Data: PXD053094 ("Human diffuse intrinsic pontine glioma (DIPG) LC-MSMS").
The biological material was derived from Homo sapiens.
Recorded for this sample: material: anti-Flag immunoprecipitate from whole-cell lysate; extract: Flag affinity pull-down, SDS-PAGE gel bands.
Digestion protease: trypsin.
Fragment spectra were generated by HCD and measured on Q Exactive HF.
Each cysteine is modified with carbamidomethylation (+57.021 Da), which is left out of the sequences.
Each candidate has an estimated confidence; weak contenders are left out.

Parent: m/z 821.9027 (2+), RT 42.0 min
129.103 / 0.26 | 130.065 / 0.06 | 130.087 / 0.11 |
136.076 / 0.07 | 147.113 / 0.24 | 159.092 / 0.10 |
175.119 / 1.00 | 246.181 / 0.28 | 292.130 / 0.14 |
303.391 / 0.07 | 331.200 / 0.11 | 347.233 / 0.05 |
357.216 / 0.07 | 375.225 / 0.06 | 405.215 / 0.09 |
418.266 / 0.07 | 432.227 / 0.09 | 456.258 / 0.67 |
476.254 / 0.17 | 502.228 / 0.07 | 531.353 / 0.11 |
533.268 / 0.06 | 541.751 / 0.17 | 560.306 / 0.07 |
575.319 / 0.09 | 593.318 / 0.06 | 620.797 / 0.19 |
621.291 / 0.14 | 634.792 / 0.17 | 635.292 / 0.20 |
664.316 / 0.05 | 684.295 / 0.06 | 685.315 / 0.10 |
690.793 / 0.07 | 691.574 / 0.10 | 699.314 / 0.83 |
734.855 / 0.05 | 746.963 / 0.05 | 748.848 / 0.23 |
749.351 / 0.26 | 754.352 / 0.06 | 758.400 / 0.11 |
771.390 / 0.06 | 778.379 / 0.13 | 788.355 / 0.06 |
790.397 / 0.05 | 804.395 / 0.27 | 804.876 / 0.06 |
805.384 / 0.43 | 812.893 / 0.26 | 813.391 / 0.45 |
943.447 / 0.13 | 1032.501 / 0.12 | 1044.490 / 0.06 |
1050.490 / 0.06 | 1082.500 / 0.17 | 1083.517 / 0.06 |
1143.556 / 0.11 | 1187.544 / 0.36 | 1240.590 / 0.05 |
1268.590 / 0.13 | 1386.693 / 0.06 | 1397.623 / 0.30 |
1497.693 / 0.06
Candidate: RLADHGSSSGGGWEVK - fairly confident, 90%
Modifications: none; Monoisotopic mass: 1641.7859 Da; Error: +3.0 ppm; Explained intensity: 52%; Bonds covered: 6 of 15; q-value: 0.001; Source protein: Isoform 5 of RNA-binding protein 10 (RBM10, P98175-5); Residues: 32-47; Species: Homo sapiens; Measured neutral mass: 1641.791 Da; Peptide ends: one end was not made by the enzyme; Order not shown by the fragments: R1-D4, G6-G12
Identified fragments:
y1-H2O: 129.103
y1-NH3: 130.087
y1: 147.113
Imm-W: 159.092
y2: 246.181
y3-H2O: 357.216
y3: 375.225
b4: 456.258
b12++: 541.751
b5: 593.318
b13++: 634.792
b13++ isotope: 635.292
b14++: 699.314
b15++: 748.848
b15++ isotope: 749.351
precursor-H2O++: 812.893
precursor-NH3++: 813.391
y11: 1050.490
b12: 1082.500
y12: 1187.544
a13: 1240.590
b13: 1268.590
b14: 1397.623